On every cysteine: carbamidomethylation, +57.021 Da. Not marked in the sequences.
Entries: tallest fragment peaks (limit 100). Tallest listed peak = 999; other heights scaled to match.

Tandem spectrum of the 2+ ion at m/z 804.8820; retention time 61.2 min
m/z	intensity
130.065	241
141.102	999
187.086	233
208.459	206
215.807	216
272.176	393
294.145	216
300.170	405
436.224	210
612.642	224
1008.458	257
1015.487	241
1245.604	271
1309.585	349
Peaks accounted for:
294.145 y2 +M[Oxidation]K
436.224 y4 +AA
1008.458 y9
1309.585 y12 +TEA
300.170 b2 +IW
272.176 a2
Sequences that fit:
* IWTEATDEVQAAM[Oxidation]K (confidence 90%)
Formula: C69H109N17O25S; Theoretical neutral mass: 1607.7501 Da; Error: -0.4 ppm; Matched intensity: 41%; Backbone bonds with an ion: 4 of 13; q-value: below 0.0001; Protein match: DNA-directed RNA polymerase subunit beta' (rpoC, A0AAJ5VCT3); Position in protein: 760-773; Precursor neutral mass: 1607.749 Da; Order not fixed by the main ion series: I1-W2, T3-A5, T6-Q10, M13-K14

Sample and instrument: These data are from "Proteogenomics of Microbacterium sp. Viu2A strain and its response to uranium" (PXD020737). Sampled organism(s): Microbacterium sp. Shotgun proteomics of the bacterium Microbacterium sp. Viu2A exposed to 10 µM uranyl nitrate versus an unexposed control. Cells were sampled 30 min, 4 h and 24 h after exposure, and proteins were identified against a database derived from the strain's complete genome. Sample conditions: strain: Viu2A. The enzyme used for digestion was trypsin. MS/MS acquired on Q Exactive HF.